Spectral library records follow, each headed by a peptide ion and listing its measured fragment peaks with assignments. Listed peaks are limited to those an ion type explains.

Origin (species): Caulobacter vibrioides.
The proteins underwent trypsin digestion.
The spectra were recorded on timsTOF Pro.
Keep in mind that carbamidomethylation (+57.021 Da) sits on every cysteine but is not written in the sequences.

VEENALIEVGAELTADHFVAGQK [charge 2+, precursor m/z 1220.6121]
403.230 256 y4
649.362 203 y6
656.315 999 b6
752.376 163 b7-17
769.408 848 b7
898.463 226 b8
901.441 261 y8
972.486 523 y9
979.509 221 b9-18
997.523 273 b9
1106.565 377 y21(2+)
1125.576 226 b11
1212.111 958 prec-17(2+)
1254.621 267 b12
1298.625 192 y12-17
1443.700 738 y14
1542.780 151 y15
Estimated confidence: very strong

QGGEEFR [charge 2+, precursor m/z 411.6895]
305.162 100 y2-17
322.187 409 y2
402.684 149 prec-18(2+)
434.205 47 y3-17
451.230 288 y3
483.179 216 b5-18
562.265 121 y4-18
580.278 167 y4
637.296 406 y5
694.315 999 y6
Estimated confidence: very strong

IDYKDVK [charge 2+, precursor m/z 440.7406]
244.128 20 KD internal
246.182 40 y2
292.166 62 YK internal
361.207 174 y3
407.190 125 DYK internal
431.738 39 prec-18(2+)
489.300 187 y4
506.262 63 YKDV internal
522.220 233 DYKD internal
634.348 58 y5-18
635.299 408 b5
652.364 726 y5
750.361 61 y6-17
767.388 999 y6
880.472 327 prec
Estimated confidence: very strong